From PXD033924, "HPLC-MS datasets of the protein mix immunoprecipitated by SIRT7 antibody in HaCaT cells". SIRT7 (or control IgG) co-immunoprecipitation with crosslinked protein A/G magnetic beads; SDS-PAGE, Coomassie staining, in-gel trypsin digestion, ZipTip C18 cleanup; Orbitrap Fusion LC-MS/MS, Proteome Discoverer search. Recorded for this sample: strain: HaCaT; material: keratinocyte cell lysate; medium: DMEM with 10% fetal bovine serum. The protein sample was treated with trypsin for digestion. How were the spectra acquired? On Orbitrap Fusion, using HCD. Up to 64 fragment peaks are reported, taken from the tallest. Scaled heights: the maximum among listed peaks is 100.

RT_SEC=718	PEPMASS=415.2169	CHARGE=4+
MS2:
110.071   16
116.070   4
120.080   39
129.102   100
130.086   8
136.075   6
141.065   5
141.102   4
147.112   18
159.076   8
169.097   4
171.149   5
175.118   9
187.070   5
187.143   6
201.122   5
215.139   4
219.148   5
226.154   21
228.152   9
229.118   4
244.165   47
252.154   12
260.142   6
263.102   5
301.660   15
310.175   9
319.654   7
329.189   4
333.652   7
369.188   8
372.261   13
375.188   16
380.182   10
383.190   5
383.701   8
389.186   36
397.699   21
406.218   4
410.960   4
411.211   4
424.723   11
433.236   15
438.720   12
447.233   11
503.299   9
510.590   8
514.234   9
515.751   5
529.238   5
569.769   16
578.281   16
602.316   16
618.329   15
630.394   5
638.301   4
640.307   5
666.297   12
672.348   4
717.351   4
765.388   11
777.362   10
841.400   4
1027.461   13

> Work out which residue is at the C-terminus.
K = lysine.

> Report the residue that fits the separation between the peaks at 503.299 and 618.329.
Difference 115.030, in line with aspartate (D) (residue mass 115.027).

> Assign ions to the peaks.
y_1 +K 147.11
y_2 +P 244.17
y_3 +K 372.26
y_4 +M 503.30
y_4++ 252.15
y_5 +D 618.33
y_6 +F 765.39
y_11++ 672.35
y_13+++ +GE 510.59
b_7++ 397.70
b_8++ +V 447.23
b_10++ +FD 578.28
y_1-H2O 129.10
y_1-NH3 130.09
y_2-H2O 226.15
b_2-NH3 169.10
b_6-NH3 640.31
b_7-NH3 777.36
b_7-NH3++ 389.19
b_8-NH3++ 438.72
b_10-NH3++ 569.77
prec-NH3++++ 410.96
int(GE-CO) 159.08
int(GE) 187.07
int(MK) 260.14
int(FD) 263.10
H immonium 110.07
F immonium 120.08
prec-NH3++++ iso1 411.21

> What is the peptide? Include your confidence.
KGEADRHVFDMKPK (almost certain)

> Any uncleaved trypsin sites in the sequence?
Yes: after K1 and R6 (2 in all).

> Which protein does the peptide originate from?
GTP-binding protein 4 (GTPBP4, Q9BZE4), residues 606 to 619.

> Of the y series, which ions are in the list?
y1, y2, y3, y4, y5, y6, y11 and y13.

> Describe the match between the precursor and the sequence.
Theoretical m/z = 415.2174, thus error = -1.3 ppm.